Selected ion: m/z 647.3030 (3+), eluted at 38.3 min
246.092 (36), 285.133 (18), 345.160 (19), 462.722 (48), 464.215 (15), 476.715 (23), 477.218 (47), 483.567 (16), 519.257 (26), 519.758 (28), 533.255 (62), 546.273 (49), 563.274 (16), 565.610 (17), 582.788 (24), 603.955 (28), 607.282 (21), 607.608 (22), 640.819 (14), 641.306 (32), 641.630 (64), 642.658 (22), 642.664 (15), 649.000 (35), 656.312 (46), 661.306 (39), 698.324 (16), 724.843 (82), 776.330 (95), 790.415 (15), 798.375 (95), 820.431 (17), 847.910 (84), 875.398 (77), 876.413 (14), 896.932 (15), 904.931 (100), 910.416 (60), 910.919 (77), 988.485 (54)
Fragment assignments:
246.092: b2
285.133: internal FH
345.160: b3
476.715: b7 2+
533.255: b8 2+
546.273: y4
563.274: y9 2+
565.610: y13 3+
582.788: b9 2+
641.306: prec-H2O 3+
641.630: prec-NH3 3+
656.312: y10 2+
661.306: y5
724.843: y11 2+
776.330: y6
798.375: y12 2+
847.910: y13 2+
875.398: y7
904.931: y14 2+
988.485: y8
Peptide: MNVFHWHLVDDQGWR (prob. 0.99)
Mods: none | Calculated monoisotopic mass: 1938.8948 Da | Error: -3.9 ppm | Matched intensity: 65% | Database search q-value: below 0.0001 | Measured neutral mass: 1938.887 Da | Order not fixed by the main ion series: Q12-R15

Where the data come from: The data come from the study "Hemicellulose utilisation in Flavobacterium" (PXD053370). Organism(s): Flavobacterium sp. F52. Experimental condition: strain: DSM2064 (UW101); material: whole cells; medium: minimal A medium with xyloglucan. Cleavage enzyme: trypsin. Instrument used: Orbitrap Fusion.